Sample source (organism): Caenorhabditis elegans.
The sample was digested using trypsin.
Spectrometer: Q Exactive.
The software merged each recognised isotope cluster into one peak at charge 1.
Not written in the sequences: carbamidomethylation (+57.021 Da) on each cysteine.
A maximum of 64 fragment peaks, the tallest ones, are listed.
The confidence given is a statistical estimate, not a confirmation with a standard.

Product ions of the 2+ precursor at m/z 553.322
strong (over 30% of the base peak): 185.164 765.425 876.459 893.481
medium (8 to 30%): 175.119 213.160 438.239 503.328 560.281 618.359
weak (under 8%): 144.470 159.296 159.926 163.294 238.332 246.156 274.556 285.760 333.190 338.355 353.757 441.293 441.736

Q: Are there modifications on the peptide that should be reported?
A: None.

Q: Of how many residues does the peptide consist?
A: A total of 9 residues.

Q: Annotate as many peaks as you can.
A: y4 = 503.328 | y5 = 618.359 | y6 = 765.425 | y7 = 893.481 | b2 = 213.160 | y7-NH3 = 876.459 | y7-H2O(2+) = 438.239 | a2 = 185.164

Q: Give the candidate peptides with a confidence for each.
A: LVQFDSLRK 0.99

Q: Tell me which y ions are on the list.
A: y4, y5, y6 and y7.